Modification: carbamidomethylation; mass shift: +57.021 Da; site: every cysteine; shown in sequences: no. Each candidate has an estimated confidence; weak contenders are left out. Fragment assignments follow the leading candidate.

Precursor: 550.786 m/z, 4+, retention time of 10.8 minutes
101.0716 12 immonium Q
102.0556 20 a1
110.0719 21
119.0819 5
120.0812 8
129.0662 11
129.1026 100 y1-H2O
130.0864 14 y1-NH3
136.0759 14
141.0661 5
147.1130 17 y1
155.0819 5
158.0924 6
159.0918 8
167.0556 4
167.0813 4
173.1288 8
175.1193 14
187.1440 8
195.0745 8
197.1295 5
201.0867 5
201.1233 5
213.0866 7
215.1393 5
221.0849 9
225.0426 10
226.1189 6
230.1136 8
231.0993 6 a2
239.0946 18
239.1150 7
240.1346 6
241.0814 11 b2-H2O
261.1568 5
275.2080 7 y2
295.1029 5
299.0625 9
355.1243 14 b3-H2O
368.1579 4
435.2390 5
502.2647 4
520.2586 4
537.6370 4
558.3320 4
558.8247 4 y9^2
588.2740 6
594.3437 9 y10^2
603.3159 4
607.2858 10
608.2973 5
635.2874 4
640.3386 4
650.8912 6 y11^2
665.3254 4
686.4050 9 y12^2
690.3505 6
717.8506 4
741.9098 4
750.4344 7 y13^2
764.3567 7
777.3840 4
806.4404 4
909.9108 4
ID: EENAEQQALAAKREDLEKK [90%]
Modified residues: none
Formula: C91H154N28O35
Matched intensity: 41%
Protein match: Structural maintenance of chromosomes protein 3 (SMC3, Q9UQE7)
Neutral mass: 2199.115 Da
Order not shown by the fragments: E1-Q6, A11-E17

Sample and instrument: Source organism: Homo sapiens. The sample: material: peripheral blood mononuclear cells; treatment: inflammatory stimulation plus dexamethasone; extract: nuclear proteins; method: Q Exactive LC-MS/MS. Digestion was done with trypsin. Tandem mass spectra were obtained by HCD.